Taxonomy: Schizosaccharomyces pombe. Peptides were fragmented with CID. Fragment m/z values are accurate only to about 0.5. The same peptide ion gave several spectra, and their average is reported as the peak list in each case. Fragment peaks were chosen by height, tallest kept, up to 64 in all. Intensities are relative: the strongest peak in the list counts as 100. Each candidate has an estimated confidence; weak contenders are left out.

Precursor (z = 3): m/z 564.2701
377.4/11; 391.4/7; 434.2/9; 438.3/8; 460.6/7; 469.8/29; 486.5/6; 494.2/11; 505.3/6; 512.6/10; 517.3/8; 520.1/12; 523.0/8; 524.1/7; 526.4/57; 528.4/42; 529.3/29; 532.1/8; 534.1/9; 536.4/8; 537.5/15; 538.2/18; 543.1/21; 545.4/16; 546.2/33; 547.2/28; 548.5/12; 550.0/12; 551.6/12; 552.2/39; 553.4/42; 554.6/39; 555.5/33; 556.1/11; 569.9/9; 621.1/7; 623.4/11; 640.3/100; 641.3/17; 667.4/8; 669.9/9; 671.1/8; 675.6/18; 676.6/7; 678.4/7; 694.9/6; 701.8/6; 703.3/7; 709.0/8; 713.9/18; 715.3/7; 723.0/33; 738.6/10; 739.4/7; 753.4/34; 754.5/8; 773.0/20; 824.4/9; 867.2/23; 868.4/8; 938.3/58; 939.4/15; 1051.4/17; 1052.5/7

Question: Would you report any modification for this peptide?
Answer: Modifications to report: none.

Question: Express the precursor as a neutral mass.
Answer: 1689.788 Da, which is the difference m/z − 1.00728 multiplied by 3.

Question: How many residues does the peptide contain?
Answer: It has 15 residues.

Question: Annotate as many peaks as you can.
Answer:
y3	438.3
y4	553.4
y5	640.3
y6	753.4
y6++	377.4
y7	824.4
y9++	512.6
y13++	723.0
b5	520.1
b6	667.4
b8	867.2
b8++	434.2
b9	938.3
b9++	469.8
b10	1051.4
b10++	526.4
b11++	569.9
b13++	709.0
b10-H2O++	517.3
y5 iso1	641.3
y6 iso1	754.5
b9 iso1	939.4
b10 iso1	1052.5

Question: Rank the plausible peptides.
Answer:
1) FVSGEFAEAISDYQK 0.99

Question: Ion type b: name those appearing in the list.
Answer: b5, b6, b8, b9, b10, b11 and b13.

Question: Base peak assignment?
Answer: m/z 640.3 represents y5, namely the last 5 residues (SDYQK), charge 1+.

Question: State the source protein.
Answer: Probable mitochondrial import receptor subunit tom70 (tom70, O14217), residues 426 to 440.

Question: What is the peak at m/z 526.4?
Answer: m/z: 526.4 | Ion: b10++ | Description: the first 10 residues (FVSGEFAEAI), charge 2+